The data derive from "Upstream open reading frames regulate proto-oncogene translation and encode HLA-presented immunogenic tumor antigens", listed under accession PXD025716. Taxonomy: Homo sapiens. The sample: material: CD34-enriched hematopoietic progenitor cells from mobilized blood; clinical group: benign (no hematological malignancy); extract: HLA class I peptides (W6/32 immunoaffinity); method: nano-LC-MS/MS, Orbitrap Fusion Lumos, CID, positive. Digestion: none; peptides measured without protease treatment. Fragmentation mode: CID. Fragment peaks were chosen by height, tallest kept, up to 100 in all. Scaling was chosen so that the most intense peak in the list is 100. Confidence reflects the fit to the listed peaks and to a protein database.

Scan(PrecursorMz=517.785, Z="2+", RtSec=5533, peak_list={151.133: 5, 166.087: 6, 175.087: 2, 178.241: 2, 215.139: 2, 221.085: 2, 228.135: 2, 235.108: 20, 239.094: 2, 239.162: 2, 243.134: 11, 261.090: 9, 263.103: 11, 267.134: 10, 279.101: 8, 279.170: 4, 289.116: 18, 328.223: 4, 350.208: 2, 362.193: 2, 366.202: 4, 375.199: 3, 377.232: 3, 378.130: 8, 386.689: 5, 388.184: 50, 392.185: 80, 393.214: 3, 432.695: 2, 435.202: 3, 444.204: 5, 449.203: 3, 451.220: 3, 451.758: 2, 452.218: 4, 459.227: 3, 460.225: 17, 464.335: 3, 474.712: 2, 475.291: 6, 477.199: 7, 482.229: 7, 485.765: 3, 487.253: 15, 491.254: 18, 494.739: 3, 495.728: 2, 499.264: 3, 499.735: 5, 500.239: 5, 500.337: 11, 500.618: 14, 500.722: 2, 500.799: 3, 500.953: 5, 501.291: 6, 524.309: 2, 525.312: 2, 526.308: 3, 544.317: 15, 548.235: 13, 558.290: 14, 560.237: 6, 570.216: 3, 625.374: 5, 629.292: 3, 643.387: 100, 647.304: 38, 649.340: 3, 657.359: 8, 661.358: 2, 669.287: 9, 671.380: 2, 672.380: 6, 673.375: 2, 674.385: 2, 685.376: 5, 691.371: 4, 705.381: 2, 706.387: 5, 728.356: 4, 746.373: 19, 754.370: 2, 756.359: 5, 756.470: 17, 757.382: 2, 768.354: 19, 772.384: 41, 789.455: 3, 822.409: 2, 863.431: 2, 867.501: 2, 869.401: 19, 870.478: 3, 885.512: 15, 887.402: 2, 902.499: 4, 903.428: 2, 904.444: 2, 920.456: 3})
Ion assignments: y2+ = 279.101 | y3+ = 392.185 | y4+ = 491.254 | y6+ = 691.371 | y7+ = 822.409 | b5+ = 544.317 | b6+ = 643.387 | b7+ = 756.470 | b8+ = 885.512 | y2-H2O+ = 261.090 | b5-H2O+ = 526.308 | b6-H2O+ = 625.374 | b8-H2O+ = 867.501
Suggested sequence: VLMSLVIEM
Estimated confidence: 0.99
Mods: none
From protein: Cbp/p300-interacting transactivator 2 (CITED2, Q99967)
Residues: 227-235
Species: Homo sapiens
Measured neutral mass: 1033.555 Da
Order taken from the database: V1-L2, S4-L5
Likely also present: VFDPALNLF, 2+, precursor 518.28. Ions: y1+ = 166.087 | y2+ = 279.170 | y3+ = 393.214 | b4+ = 459.227 | y6+ = 674.385 | b8+ = 870.478